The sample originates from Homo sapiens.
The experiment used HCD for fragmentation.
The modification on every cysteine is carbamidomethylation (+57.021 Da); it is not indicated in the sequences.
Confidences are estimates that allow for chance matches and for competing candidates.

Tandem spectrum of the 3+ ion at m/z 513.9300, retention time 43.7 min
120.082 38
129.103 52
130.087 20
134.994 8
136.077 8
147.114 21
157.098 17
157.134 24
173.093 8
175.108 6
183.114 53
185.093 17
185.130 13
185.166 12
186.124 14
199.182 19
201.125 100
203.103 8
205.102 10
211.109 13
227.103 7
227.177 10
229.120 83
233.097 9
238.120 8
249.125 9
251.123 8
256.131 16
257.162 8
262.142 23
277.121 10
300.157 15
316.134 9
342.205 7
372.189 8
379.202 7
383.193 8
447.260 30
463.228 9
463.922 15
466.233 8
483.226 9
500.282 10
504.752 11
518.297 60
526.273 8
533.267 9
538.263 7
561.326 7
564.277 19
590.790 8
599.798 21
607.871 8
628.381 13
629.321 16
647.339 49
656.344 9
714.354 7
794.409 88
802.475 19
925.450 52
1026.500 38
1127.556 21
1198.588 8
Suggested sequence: IDLATTMFEAGKDK - good
Mods: none
Chemical formula: C67H110N16O23S
Share of listed intensity explained: 75%
Source protein: PDZ domain-containing protein GIPC2 (GIPC2, Q8TF65)
Ions assigned: 147.114 -> y1 | 262.142 -> y2 | 447.260 -> y4 | 518.297 -> y5 | 647.339 -> y6 | 794.409 -> y7 | 925.450 -> y8 | 463.228 -> y8++ | 1026.500 -> y9 | 1127.556 -> y10 | 564.277 -> y10++ | 1198.588 -> y11 | 599.798 -> y11++ | 656.344 -> y12++ | 229.120 -> b2 | 342.205 -> b3 | 129.103 -> y1-H2O | 130.087 -> y1-NH3 | 500.282 -> y5-H2O | 504.752 -> y9-H2O++ | 590.790 -> y11-H2O++ | 211.109 -> b2-H2O | 201.125 -> a2 | 157.134 -> internal LA-CO | 173.093 -> internal AT | 175.108 -> internal TT-CO | 185.093 -> internal TT-H2O | 185.130 -> internal LA | 186.124 -> internal GK | 203.103 -> internal TT | 205.102 -> internal TM-CO | 233.097 -> internal TM | 249.125 -> internal FE-CO | 257.162 -> internal AGK | 277.121 -> internal FE | 300.157 -> internal DLA | 372.189 -> internal AGKD | 120.082 -> imm F